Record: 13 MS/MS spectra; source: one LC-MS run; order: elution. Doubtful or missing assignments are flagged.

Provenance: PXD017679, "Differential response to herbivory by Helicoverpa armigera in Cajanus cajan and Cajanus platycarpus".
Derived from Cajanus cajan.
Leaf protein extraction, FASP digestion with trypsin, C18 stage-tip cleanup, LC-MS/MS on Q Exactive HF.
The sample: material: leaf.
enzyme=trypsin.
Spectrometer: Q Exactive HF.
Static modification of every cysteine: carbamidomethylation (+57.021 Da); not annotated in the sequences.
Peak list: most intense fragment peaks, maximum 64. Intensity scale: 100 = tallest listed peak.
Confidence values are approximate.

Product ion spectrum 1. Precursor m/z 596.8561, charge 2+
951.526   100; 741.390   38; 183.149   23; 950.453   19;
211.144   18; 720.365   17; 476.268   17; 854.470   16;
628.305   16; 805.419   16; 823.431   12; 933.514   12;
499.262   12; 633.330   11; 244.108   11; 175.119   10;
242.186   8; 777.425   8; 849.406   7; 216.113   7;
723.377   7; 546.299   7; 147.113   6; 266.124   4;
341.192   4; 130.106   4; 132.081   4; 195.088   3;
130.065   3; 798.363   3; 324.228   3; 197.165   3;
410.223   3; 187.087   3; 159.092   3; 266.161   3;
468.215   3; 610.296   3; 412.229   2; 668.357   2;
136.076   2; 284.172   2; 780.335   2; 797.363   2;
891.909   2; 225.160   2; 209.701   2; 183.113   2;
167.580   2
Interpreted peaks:
147.113	y1
183.149	PL-CO internal
195.088	GH internal
211.144	PL internal
225.160	b2-NH3
242.186	b2
266.124	AGH internal
266.161	y2-H2O
284.172	y2
324.228	PLL internal
341.192	y3
412.229	y4
476.268	y9^2
499.262	y5
610.296	y6-H2O
628.305	y6
723.377	y7-H2O
741.390	y7
854.470	y8
933.514	y9-H2O
951.526	y9
Top hit: LKPLLESAGHK (prob. 50%); or LKPLIESAGHK (prob. 50%)
These differ only by I and L, which have the same mass.
Measured neutral mass: 1191.698 Da
Looks chimeric with: GWTESSSANVR, 2+, precursor 597.28. Ions: y1 175.119, b2 244.108, y5 546.299, y6 633.330, y7 720.365, y8 849.406, y9 950.453

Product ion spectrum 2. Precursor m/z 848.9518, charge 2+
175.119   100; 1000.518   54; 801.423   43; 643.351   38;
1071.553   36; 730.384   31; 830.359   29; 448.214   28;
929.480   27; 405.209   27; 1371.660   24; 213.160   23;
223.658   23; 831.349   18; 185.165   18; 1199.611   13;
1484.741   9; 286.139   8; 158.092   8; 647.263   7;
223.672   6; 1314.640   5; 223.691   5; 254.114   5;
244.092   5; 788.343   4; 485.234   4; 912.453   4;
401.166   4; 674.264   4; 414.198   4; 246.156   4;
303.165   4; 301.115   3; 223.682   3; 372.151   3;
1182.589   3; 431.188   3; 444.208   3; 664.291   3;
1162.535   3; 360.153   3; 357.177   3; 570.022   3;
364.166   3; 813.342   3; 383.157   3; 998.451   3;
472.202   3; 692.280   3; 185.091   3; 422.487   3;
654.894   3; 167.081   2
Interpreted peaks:
158.092	y1-NH3
167.081	SP-H2O internal
175.119	y1
185.091	SP internal
185.165	a2
213.160	b2
244.092	DQ internal
246.156	y2
286.139	LGD internal
301.115	GDQ internal
372.151	GDQA internal
414.198	LGDQ internal
643.351	y6
730.384	y7
801.423	y8
912.453	y9-NH3
929.480	y9
1000.518	y10
1071.553	y11
1182.589	y12-NH3
1199.611	y12
1314.640	y13
1371.660	y14
1484.741	y15
Top hit: LVLGDQAAQASPSNVAR (prob. 99%)
PTMs: none
Precursor error: -0.8 ppm
Bond coverage: 12 of 16
Measured neutral mass: 1695.889 Da

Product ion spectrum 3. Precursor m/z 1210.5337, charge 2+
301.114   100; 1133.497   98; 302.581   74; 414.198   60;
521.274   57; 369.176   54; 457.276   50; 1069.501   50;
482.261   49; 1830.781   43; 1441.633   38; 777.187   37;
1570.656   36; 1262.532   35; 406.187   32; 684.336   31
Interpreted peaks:
301.114	ADN internal
414.198	b4
457.276	y4-CH4SO
521.274	y4
684.336	y5
1069.501	y9-CH4SO
1133.497	y9
1262.532	y10
1441.633	y12-CH4SO
1570.656	y13-CH4SO
Top hit: IADNLGTTENEESCTTYNM[Oxidation]LK (prob. 90%)
PTMs: oxidation on M19
Precursor error: +0.4 ppm
Bond coverage: 5 of 20
Measured neutral mass: 2419.053 Da

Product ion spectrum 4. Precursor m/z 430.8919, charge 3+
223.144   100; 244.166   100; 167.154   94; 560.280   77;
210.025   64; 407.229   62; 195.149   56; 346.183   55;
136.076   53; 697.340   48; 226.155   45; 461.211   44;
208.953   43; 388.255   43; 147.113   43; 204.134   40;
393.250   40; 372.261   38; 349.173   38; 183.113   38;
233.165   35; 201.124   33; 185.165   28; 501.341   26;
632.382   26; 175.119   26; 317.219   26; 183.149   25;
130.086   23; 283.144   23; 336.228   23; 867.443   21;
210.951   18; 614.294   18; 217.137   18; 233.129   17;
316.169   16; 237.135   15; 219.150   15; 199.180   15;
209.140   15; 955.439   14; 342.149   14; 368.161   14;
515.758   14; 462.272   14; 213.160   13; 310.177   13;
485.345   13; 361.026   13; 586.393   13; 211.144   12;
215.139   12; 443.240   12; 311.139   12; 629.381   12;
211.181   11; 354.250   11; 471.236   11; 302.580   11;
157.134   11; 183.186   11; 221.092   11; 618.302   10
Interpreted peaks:
136.076	imm. Y
175.119	y1
233.165	a2
346.183	y3
349.173	y6^2
368.161	FYG internal
461.211	y4
471.236	YGLH internal
515.758	y9^2
560.280	y5
697.340	y6
867.443	y8
Top hit: LFYGLHVDNGR (prob. 99%)
PTMs: none
Precursor error: +1.7 ppm
Bond coverage: 7 of 10
Measured neutral mass: 1289.654 Da

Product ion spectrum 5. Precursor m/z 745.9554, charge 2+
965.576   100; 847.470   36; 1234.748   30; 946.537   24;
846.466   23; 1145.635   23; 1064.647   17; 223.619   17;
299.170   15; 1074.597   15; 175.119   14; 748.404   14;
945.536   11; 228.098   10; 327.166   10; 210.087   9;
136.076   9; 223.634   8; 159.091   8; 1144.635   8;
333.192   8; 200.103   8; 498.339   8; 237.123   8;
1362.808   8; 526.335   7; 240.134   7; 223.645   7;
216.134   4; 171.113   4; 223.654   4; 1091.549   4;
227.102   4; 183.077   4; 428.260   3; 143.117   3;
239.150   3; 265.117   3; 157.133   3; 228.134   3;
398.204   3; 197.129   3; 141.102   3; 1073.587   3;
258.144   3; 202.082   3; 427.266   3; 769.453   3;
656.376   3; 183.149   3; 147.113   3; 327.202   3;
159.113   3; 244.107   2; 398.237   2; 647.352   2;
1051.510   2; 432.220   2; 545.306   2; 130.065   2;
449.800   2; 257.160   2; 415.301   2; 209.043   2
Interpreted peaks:
175.119	y1
239.150	b2-H2O
240.134	b2-NH3
257.160	b2
299.170	QGL internal
398.237	QGLV internal
427.266	b4
428.260	y4
498.339	a5
526.335	b5
656.376	y6
769.453	y7
965.576	y9
1064.647	y10
1234.748	y12
1362.808	y13
Top hit: KQGLVPVIVEVGPR (prob. 99%)
PTMs: none
Precursor error: -1.2 ppm
Bond coverage: 8 of 13
Measured neutral mass: 1489.896 Da
Looks chimeric with: ASSVAQVVTTLQER, 2+, precursor 744.90. Ions: y3 432.220, y4 545.306, y7 846.466, y8 945.536, y9 1073.587, y10 1144.635

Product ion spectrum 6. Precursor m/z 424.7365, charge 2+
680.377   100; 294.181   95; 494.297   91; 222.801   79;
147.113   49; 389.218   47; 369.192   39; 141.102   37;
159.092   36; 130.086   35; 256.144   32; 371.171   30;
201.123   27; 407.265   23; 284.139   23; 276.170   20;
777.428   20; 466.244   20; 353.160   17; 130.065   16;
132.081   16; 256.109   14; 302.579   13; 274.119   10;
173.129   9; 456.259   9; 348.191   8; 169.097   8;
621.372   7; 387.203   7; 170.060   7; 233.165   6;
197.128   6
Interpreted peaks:
130.086	y1-NH3
141.102	a2
147.113	y1
159.092	imm. W
169.097	b2
173.129	SL-CO internal
201.123	SL internal
256.109	WS-H2O internal
256.144	PW-CO internal
274.119	WS internal
276.170	y2-H2O
284.139	PW internal
294.181	y2
348.191	SLF internal
353.160	PWS-H2O internal
369.192	WSL-H2O internal
371.171	PWS internal
387.203	WSL internal
389.218	y6^2
407.265	y3
494.297	y4
680.377	y5
777.428	y6
Top hit: APWSLFK (prob. 99%)
PTMs: none
Precursor error: -0.9 ppm
Bond coverage: 6 of 6
Measured neutral mass: 847.458 Da

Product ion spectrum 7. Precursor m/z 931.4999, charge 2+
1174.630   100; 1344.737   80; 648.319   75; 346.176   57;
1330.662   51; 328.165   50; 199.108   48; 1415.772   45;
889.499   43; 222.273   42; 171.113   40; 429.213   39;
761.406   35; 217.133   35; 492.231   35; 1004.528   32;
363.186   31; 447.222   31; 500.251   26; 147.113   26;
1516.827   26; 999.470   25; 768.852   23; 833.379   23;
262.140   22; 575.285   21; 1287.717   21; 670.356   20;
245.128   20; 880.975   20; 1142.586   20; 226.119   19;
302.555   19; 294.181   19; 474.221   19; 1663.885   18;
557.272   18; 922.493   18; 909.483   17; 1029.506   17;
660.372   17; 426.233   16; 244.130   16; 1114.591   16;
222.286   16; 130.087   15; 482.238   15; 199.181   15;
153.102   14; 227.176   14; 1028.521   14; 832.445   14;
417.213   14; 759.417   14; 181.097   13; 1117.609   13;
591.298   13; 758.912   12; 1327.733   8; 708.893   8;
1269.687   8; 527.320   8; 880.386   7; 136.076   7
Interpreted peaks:
130.087	y1-NH3
147.113	y1
171.113	a2
181.097	b2-H2O
199.108	b2
217.133	PF-CO internal
244.130	y2-H2O
245.128	PF internal
262.140	y2
328.165	b3-H2O
346.176	b3
363.186	y3
417.213	PFTA internal
429.213	b4-H2O
447.222	b4
474.221	y4-H2O
492.231	y4
500.251	b5-H2O
557.272	b6-H2O
575.285	b6
591.298	y5
648.319	y6
670.356	b7-H2O
758.912	y15^2
759.417	y15^2+i
761.406	y7
832.445	y16^2
880.975	y17^2
889.499	y8
922.493	prec-H2O^2
1004.528	y9
1117.609	y10
1174.630	y11
1287.717	y12
1344.737	y13
1415.772	y14
1516.827	y15
1663.885	y16
Top hit: TPFTAGLGLDKIGVETDK (prob. 99%)
PTMs: none
Precursor error: +1.0 ppm
Bond coverage: 17 of 17
Measured neutral mass: 1860.985 Da

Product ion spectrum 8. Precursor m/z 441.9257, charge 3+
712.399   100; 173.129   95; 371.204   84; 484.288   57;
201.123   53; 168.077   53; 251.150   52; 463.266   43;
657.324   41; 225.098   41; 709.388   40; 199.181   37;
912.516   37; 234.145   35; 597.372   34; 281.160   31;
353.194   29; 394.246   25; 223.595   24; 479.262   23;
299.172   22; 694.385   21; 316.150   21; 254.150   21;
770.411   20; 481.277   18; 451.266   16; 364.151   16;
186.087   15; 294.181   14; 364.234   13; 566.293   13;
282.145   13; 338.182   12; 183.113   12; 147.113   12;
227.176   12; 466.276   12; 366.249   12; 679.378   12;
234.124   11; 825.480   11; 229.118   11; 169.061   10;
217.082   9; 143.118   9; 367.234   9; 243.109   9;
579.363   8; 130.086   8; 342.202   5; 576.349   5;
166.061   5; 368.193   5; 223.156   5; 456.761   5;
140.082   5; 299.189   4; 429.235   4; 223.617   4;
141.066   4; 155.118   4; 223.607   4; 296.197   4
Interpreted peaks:
130.086	y1-NH3
147.113	y1
168.077	b2-H2O
169.061	b2-NH3
173.129	IS-CO internal
183.113	IS-H2O internal
186.087	b2
199.181	II-CO internal
201.123	IS internal
223.156	LH-CO internal
225.098	HS internal
227.176	II internal
229.118	LD internal
234.145	y2
251.150	LH internal
281.160	b3-H2O
282.145	b3-NH3
299.172	b3
299.189	y5^2
316.150	SLD internal
338.182	LHS internal
342.202	LDI internal
353.194	y3-H2O
364.234	ILH internal
371.204	y3
394.246	b4-H2O
429.235	ISLD internal
451.266	ILHS internal
456.761	y8^2
466.276	y4-H2O
479.262	DILH internal
481.277	b5-H2O
484.288	y4
579.363	y5-H2O
597.372	y5
694.385	y6-H2O
709.388	b7-H2O
712.399	y6
825.480	y7
912.516	y8
Top hit: QGIISLDILHSK (prob. 99%)
PTMs: none
Precursor error: -0.4 ppm
Bond coverage: 10 of 11
Measured neutral mass: 1322.755 Da

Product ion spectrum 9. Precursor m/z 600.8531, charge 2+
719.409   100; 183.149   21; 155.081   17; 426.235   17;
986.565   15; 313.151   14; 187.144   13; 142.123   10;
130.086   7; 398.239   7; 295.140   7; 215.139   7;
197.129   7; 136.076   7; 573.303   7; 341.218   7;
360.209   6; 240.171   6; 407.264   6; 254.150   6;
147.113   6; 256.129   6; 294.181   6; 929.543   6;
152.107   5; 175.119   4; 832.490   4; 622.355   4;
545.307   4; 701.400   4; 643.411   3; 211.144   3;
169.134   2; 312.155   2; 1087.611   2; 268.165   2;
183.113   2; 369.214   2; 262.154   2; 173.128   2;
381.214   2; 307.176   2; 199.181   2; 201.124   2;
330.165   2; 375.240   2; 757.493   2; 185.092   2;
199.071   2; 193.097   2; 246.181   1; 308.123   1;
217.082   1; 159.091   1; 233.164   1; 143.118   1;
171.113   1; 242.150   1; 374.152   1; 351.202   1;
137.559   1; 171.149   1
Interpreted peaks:
130.086	y1-NH3
147.113	y1
155.081	GP internal
183.149	PI-CO internal
185.092	PS internal
187.144	a2
197.129	b2-H2O
211.144	PI internal
215.139	b2
242.150	QL internal
254.150	b3-H2O
256.129	TGP internal
268.165	GPI internal
294.181	y2
295.140	PSQ-H2O internal
313.151	PSQ internal
341.218	a4
351.202	b4-H2O
360.209	y6^2
369.214	b4
407.264	y3
426.235	IPSQ internal
573.303	PSQLF internal
622.355	y5
701.400	y6-H2O
719.409	y6
832.490	y7
929.543	y8
986.565	y9
1087.611	y10
Top hit: LTGPIPSQLFK (prob. 99%)
PTMs: none
Precursor error: +0.2 ppm
Bond coverage: 9 of 10
Measured neutral mass: 1199.692 Da

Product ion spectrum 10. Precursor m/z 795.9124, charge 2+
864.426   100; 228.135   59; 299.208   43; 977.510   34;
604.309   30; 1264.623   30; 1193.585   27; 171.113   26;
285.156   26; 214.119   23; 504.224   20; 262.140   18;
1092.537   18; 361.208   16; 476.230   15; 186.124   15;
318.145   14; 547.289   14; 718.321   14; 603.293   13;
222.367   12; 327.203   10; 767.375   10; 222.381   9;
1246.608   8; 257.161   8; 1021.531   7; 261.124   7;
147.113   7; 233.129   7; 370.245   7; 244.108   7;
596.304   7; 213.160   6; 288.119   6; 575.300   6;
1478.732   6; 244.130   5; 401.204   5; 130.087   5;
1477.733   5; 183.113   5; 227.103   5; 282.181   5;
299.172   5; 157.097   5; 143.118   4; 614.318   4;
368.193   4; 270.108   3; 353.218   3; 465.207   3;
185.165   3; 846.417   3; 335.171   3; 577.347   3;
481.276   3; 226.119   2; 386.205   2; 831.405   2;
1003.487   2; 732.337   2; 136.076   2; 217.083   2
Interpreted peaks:
130.087	y1-NH3
136.076	imm. Y
143.118	a2
147.113	y1
157.097	GV internal
171.113	b2
214.119	GGV internal
217.083	TD internal
228.135	b3
233.129	PY-CO internal
244.108	GW internal
244.130	y2-H2O
261.124	PY internal
262.140	y2
270.108	ATD-H2O internal
285.156	GGVA internal
288.119	ATD internal
299.208	a4
318.145	PYG internal
327.203	b4
361.208	y3
401.204	ATDL internal
481.276	b6-H2O
504.224	PYGW internal
547.289	y4
596.304	b7-H2O
603.293	PYGWV internal
604.309	y5
614.318	b7
718.321	PYGWVD internal
767.375	y6
846.417	y7-H2O
864.426	y7
977.510	y8
1092.537	y9
1193.585	y10
1246.608	y11-H2O
1264.623	y11
1477.733	y14
1478.732	y14+i
Top hit: IGGVATDLPYGWVDK (prob. 99%)
PTMs: none
Precursor error: +0.8 ppm
Bond coverage: 14 of 14
Measured neutral mass: 1589.810 Da

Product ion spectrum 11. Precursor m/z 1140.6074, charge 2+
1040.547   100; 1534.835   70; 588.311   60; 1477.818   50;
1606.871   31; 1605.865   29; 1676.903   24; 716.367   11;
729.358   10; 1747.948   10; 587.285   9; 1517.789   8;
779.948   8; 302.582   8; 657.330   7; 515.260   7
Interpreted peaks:
515.260	b5-H2O
587.285	b6-NH3
588.311	y6
657.330	b7-H2O
716.367	y7
729.358	b8-NH3
1040.547	y10
1477.818	y14
1517.789	y15-NH3
1534.835	y15
1605.865	y16
1606.871	y16+i
1676.903	y17
1747.948	y18
Top hit: NTFGLAAAGPLQVPQVQPGTSAR (prob. 90%)
PTMs: none
Precursor error: -0.9 ppm
Bond coverage: 8 of 22
Measured neutral mass: 2279.200 Da

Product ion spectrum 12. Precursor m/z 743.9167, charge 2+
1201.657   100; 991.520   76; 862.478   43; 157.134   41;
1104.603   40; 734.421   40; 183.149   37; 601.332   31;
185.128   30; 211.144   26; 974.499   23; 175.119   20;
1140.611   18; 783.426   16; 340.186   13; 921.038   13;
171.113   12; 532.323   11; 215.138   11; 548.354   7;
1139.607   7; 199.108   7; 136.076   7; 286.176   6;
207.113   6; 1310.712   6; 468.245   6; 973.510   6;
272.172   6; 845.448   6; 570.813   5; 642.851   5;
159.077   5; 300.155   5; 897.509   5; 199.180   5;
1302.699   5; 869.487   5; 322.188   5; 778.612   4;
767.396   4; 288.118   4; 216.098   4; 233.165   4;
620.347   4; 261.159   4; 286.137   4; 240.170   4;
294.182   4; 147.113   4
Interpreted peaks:
157.134	a2
171.113	TP-CO internal
175.119	y1
183.149	PL-CO internal
185.128	b2
199.108	TP internal
211.144	PL internal
215.138	LT internal
233.165	LF-CO internal
261.159	LF internal
286.176	b3
300.155	GEI internal
322.188	y2
340.186	PLE internal
468.245	PLEQ internal
548.354	y4
601.332	y10^2
642.851	y11-H2O^2
734.421	y6
845.448	y7-NH3
862.478	y7
973.510	y8-H2O
974.499	y8-NH3
991.520	y8
1104.603	y9
1201.657	y10
1302.699	y11
Top hit: ALTPLEQGEILFR (prob. 99%)
PTMs: none
Precursor error: -0.2 ppm
Bond coverage: 9 of 12
Measured neutral mass: 1485.819 Da

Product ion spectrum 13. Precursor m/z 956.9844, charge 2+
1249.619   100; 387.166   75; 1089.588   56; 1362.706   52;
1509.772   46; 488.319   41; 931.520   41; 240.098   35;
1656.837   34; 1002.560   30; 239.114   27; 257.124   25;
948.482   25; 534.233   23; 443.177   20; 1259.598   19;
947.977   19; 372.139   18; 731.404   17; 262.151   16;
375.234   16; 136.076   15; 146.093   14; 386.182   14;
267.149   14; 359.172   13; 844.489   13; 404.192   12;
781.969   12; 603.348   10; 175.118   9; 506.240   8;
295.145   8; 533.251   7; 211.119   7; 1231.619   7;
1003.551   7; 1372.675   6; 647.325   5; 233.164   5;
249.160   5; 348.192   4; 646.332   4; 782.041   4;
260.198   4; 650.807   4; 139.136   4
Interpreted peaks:
175.118	y1
239.114	b2-H2O
240.098	b2-NH3
257.124	b2
262.151	y2
267.149	FF-CO internal
295.145	FF internal
375.234	y3
386.182	b3-H2O
387.166	b3-NH3
404.192	b3
488.319	y4
533.251	b4-H2O
534.233	b4-NH3
603.348	y5
646.332	b5-H2O
731.404	y6
844.489	y7
931.520	y8
947.977	prec-H2O^2
948.482	prec-H2O^2+i
1002.560	y9
1089.588	y10
1231.619	y11-H2O
1249.619	y11
1362.706	y12
1509.772	y13
1656.837	y14
Top hit: QQFFLCSASLQDIISR (prob. 99%)
PTMs: only the fixed ones
Precursor error: +1.5 ppm
Bond coverage: 14 of 15
Measured neutral mass: 1911.954 Da